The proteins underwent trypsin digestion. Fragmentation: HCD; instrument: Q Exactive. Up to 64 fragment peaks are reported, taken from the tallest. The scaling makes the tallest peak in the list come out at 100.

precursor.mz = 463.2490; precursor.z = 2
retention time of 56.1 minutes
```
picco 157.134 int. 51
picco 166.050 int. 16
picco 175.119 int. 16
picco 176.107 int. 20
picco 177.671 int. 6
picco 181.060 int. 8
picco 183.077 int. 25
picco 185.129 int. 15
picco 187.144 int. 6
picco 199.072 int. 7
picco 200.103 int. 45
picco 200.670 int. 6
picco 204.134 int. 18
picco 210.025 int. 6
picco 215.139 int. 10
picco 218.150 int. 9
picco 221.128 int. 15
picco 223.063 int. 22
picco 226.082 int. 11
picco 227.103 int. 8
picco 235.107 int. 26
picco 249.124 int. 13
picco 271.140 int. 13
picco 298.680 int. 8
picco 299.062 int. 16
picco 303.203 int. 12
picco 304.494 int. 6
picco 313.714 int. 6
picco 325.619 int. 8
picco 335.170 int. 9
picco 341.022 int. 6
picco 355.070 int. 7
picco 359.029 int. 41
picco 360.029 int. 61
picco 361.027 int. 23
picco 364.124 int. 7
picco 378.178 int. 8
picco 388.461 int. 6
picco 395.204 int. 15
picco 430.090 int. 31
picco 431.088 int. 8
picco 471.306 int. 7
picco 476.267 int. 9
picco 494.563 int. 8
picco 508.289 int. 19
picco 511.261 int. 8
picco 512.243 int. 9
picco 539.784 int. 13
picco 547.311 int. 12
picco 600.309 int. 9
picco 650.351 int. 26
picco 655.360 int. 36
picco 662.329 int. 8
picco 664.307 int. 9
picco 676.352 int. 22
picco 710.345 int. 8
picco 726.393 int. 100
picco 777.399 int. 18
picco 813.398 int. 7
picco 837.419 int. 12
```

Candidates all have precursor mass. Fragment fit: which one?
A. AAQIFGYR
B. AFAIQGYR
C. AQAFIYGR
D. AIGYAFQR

Answer: C
Tally of matched b and y ions: 4 for A, 2 for B, 7 for C and 2 for D.

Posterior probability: 99%
Identified fragments:
ion	m/z
y1	175.119
y3	395.204
y4	508.289
y5	655.360
y6	726.393
b2	200.103
b3	271.140
y3-NH3	378.178
y7-NH3	837.419
b2-NH3	183.077